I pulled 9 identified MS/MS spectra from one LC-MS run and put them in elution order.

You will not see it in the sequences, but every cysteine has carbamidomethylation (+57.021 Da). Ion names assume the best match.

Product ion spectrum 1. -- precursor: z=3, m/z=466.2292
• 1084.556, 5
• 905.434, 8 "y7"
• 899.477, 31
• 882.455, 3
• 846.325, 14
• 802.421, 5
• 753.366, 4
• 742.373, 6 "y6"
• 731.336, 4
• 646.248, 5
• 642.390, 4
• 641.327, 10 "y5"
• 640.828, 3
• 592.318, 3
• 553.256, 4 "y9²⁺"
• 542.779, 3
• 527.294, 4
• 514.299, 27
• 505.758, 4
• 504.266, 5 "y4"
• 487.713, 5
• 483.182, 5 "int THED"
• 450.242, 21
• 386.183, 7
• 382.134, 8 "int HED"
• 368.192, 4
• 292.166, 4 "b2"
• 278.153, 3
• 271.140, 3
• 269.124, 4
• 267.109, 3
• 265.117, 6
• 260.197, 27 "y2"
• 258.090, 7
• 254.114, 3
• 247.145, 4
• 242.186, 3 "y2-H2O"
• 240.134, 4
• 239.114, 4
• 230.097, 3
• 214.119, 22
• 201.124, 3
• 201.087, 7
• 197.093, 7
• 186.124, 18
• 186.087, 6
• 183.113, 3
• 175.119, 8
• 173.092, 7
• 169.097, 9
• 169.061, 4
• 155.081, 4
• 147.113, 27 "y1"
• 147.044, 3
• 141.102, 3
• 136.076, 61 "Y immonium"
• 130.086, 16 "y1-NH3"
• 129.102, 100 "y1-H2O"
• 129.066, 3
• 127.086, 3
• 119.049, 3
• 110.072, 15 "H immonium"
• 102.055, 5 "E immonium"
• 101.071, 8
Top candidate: YKAEYTHEDLK
Confidence: 99%
Chemical formula: C63H93N15O21; Explained intensity: 49%; Order not fixed by the main ion series: Y1-K2, A3-E4, E8-D9

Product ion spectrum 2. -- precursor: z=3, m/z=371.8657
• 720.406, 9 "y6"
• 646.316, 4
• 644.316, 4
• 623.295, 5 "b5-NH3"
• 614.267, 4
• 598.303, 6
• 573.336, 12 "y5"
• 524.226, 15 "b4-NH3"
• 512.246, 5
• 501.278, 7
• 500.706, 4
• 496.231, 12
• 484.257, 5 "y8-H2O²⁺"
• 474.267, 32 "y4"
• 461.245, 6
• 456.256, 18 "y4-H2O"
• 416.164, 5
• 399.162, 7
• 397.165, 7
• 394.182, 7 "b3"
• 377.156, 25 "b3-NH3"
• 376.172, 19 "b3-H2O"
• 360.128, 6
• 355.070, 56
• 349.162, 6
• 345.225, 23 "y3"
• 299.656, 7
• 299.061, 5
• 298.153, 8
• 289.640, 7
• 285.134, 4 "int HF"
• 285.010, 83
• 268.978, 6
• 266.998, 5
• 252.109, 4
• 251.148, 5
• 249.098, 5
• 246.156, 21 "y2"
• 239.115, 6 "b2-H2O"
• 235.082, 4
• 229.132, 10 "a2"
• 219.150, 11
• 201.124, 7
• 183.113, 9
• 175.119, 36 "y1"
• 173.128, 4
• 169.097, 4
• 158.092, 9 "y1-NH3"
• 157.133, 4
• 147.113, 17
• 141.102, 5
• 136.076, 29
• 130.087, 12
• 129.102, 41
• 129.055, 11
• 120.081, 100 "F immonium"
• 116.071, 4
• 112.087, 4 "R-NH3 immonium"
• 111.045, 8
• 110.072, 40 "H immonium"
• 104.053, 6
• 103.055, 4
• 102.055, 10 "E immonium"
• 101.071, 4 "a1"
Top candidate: QQHFVEVAR
Confidence: 99%
Chemical formula: C49H76N16O14; Explained intensity: 48%; Order not fixed by the main ion series: Q1-H3

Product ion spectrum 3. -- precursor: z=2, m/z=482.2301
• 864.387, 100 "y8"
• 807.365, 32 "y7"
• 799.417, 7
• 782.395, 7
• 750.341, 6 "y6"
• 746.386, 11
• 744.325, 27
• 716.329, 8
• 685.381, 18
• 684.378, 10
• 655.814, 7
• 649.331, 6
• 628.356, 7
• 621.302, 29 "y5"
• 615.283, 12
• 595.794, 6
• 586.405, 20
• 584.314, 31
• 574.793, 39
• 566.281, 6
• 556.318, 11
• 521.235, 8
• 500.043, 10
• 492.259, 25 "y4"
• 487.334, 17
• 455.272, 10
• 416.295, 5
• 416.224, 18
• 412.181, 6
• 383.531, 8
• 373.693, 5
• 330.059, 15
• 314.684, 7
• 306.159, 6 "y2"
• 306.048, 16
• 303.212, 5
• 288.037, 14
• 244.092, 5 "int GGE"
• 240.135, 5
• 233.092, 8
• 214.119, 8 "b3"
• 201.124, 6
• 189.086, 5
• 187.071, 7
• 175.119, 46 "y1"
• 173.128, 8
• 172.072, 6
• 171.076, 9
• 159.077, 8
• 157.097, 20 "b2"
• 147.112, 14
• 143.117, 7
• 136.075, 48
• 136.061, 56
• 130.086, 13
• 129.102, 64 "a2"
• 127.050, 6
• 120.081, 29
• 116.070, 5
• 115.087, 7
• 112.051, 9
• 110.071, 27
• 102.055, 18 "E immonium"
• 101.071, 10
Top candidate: VGGEESVMR
Confidence: 99%
Chemical formula: C38H66N12O15S; Explained intensity: 35%; Order not fixed by the main ion series: S6-V7

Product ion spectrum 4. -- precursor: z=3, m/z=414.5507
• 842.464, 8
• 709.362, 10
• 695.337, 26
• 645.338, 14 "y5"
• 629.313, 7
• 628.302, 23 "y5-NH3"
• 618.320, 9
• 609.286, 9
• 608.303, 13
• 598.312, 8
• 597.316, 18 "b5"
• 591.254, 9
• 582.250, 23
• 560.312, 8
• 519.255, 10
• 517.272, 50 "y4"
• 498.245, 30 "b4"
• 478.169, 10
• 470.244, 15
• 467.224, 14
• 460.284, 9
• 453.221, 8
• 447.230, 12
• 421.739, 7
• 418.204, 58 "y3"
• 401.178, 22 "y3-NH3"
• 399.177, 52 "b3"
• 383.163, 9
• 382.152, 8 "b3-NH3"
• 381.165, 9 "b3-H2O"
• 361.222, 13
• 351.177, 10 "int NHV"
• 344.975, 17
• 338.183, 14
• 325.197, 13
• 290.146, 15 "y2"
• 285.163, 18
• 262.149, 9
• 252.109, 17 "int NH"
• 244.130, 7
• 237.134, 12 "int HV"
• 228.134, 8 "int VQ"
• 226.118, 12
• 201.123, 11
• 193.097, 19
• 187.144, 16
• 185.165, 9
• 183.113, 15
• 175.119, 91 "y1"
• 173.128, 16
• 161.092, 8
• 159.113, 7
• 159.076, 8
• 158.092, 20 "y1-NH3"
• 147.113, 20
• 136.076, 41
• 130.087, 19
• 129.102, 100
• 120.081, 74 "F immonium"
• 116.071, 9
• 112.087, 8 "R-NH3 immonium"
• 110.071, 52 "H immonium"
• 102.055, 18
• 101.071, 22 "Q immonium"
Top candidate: FNHVVQVQDR
Confidence: 99%
Chemical formula: C54H84N18O16; Explained intensity: 49%; Order not fixed by the main ion series: F1-H3

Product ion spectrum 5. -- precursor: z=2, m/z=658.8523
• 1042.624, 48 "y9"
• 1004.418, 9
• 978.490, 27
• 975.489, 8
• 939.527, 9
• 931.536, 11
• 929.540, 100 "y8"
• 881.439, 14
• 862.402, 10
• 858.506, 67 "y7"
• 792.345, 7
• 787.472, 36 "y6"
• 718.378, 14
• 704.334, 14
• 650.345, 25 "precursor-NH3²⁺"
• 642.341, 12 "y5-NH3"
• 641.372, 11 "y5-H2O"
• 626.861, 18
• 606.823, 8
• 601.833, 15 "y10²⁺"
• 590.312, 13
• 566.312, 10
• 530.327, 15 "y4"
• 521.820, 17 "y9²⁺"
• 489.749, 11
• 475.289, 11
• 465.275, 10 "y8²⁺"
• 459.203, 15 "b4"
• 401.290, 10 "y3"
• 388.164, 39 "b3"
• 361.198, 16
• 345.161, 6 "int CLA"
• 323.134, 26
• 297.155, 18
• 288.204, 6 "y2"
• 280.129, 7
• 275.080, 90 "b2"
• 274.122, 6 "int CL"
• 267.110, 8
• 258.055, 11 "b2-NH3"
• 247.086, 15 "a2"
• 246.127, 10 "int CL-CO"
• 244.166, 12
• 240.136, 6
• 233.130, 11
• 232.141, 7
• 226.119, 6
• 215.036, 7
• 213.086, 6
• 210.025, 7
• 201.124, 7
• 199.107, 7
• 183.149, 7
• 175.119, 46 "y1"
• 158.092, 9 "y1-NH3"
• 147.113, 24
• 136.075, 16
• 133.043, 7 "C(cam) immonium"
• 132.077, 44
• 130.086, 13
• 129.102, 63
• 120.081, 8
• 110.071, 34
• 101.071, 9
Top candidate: NCLAAKEEILR
Confidence: 99%
Chemical formula: C55H97N17O18S; Explained intensity: 53%; Order not fixed by the main ion series: K6-E7

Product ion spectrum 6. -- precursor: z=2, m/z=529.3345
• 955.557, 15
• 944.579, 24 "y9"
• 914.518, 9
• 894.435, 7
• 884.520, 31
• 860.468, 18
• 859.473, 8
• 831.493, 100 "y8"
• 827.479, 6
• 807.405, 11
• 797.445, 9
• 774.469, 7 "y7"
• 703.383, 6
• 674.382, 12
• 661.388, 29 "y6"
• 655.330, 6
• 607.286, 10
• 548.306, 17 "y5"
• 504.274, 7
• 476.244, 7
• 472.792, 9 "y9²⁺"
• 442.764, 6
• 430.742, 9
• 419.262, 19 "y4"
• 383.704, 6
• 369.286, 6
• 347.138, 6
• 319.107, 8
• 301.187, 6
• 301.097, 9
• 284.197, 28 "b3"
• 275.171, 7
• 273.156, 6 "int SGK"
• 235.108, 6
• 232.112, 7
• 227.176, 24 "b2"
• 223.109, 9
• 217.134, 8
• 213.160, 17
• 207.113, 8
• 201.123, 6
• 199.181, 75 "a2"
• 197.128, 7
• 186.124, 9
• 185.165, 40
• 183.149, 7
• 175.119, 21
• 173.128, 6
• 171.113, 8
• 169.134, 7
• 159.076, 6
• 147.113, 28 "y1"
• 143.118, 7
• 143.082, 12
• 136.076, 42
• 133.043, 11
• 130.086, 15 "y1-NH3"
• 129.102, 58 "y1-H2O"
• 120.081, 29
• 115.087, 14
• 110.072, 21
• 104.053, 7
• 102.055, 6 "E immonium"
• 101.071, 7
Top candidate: ILGLIESGKK
Confidence: 99%
Chemical formula: C48H88N12O14; Explained intensity: 45%; Order not fixed by the main ion series: S7-K9

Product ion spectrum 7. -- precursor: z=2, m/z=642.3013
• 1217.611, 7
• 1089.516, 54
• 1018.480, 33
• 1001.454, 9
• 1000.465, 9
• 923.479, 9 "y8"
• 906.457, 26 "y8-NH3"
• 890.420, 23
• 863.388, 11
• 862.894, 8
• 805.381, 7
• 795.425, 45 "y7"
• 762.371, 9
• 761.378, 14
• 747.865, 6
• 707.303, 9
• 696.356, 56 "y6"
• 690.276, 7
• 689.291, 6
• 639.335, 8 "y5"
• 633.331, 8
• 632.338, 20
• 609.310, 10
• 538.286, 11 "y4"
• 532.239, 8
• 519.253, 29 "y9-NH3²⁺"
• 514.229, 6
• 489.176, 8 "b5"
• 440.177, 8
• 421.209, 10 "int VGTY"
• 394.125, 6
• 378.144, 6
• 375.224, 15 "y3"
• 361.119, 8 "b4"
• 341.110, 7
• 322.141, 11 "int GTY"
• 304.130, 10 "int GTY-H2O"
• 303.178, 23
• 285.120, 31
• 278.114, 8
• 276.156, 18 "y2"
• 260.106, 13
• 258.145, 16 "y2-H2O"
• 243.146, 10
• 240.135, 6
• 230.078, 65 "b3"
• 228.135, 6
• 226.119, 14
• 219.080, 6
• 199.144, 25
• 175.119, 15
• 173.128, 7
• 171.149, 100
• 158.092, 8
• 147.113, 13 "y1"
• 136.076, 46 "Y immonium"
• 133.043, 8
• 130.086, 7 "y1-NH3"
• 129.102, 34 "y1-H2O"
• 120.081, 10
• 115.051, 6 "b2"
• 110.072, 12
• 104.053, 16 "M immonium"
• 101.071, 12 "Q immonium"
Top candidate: GGDMQVGTYVEK
Confidence: 99%
Chemical formula: C54H86N14O20S; Explained intensity: 45%; Order not fixed by the main ion series: none

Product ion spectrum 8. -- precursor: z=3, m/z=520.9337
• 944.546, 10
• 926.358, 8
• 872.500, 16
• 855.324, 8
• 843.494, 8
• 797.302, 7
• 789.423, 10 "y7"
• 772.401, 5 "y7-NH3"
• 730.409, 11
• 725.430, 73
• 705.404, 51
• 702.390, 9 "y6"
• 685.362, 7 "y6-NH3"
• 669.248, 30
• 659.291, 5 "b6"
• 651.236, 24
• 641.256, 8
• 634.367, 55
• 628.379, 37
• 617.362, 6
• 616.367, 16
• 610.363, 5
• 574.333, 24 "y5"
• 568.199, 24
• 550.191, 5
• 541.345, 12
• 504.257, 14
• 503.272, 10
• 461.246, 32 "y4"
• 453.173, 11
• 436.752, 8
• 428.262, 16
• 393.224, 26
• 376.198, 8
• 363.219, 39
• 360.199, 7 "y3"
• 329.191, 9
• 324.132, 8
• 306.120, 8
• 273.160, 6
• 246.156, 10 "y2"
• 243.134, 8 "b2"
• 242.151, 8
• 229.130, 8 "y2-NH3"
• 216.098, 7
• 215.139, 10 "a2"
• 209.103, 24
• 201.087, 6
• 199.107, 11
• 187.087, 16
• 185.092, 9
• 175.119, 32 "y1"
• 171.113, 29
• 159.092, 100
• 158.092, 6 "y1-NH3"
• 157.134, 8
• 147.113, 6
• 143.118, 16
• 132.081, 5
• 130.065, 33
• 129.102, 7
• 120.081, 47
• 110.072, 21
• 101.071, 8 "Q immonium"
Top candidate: IEAESELSQLTNAR
Confidence: 99%
Chemical formula: C64H109N19O26; Explained intensity: 16%; Order not fixed by the main ion series: I1-E2, A3-E6

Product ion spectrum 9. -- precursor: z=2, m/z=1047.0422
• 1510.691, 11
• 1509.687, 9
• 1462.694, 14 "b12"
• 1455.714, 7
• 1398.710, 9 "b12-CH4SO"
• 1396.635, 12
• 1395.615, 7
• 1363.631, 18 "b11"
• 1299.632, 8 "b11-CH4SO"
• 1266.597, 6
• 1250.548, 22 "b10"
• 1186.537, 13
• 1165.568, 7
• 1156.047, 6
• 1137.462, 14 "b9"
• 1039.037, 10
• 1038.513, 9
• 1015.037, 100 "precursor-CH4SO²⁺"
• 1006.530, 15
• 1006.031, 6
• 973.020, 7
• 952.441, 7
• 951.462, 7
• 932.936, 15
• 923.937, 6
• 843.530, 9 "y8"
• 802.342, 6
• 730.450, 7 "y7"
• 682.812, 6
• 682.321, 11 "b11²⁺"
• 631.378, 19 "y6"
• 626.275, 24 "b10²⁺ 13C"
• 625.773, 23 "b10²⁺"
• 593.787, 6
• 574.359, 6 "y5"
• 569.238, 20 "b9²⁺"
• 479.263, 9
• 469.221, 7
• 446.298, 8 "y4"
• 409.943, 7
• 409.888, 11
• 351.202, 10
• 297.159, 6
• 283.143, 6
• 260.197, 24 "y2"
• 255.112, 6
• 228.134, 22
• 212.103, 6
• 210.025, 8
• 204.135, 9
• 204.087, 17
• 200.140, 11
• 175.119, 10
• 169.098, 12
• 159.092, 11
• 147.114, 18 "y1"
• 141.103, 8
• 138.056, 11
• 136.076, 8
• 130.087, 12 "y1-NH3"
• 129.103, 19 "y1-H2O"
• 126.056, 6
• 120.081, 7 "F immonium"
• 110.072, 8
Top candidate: RGEM(+15.99)QENFEIIVGQSVLK
Confidence: 90%
Chemical formula: C90H149N25O30S; Explained intensity: 50%; Order not fixed by the main ion series: R1-E9, S15-V16

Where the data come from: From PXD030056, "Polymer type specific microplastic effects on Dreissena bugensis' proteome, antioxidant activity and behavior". organism=Dreissena rostriformis bugensis. The sample: material: digestive gland. Proteins were digested with trypsin. Acquisition instrument: Q Exactive HF-X.